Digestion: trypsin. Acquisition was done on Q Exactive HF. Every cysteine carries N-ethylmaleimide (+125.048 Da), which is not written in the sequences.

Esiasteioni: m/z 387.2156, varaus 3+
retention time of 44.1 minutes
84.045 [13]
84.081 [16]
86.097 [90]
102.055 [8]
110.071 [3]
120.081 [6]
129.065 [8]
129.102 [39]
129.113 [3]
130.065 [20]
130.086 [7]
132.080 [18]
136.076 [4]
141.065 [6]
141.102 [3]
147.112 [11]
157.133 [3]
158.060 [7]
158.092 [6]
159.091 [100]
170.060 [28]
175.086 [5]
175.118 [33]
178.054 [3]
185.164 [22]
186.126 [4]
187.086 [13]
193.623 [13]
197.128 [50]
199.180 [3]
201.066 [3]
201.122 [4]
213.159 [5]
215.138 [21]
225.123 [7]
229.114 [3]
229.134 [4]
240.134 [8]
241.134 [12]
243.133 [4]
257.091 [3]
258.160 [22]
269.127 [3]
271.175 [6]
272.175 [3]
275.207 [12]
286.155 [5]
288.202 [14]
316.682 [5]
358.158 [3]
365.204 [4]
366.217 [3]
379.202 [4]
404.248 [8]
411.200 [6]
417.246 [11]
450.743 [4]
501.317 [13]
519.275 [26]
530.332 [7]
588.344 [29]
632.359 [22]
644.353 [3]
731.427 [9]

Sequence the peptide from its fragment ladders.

A precursor at m/z 387.2156 with charge 3+ means a neutral mass of 1158.625 Da.

From the C-terminus, the y series, with water plus one proton (19.018) as its origin:
y1 147.112: +128.094 = K
y2 275.207: +128.095 = K
y3 404.248: +129.041 = E
y4 519.275: +115.027 = D
y5 632.359: +113.084 = L/I
y6 731.427: +99.068 = V
Intact peptide (MH+) less the final y ion: 428.21 = residues not identified by this step

These steps get as far as [428.21 Da]VLDEKK, leaving the gaps open. Any L could be I.

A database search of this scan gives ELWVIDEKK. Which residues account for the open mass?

428.21: ELW, 428.206 by calculation
Whole peptide: calculated 1158.628 Da, measured 1158.625.

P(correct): 0.99
Ion assignments:
84.045 → Imm-E-H2O
84.081 → Imm-K-NH3
86.097 → Imm-L/I
102.055 → a(1)
129.102 → y(1)-H2O
130.086 → y(1)-NH3
147.112 → y(1)
159.091 → Imm-W
185.164 → int. VI-CO
193.623 → y(3)-H2O(2+)
213.159 → int. VI
215.138 → a(2)
225.123 → b(2)-H2O
243.133 → b(2)
258.160 → int. WV-CO
275.207 → y(2)
286.155 → int. WV
316.682 → y(5)(2+)
358.158 → int. IDE
366.217 → y(6)(2+)
404.248 → y(3)
411.200 → b(3)-H2O
450.743 → y(7)-NH3(2+)
519.275 → y(4)
632.359 → y(5)
731.427 → y(6)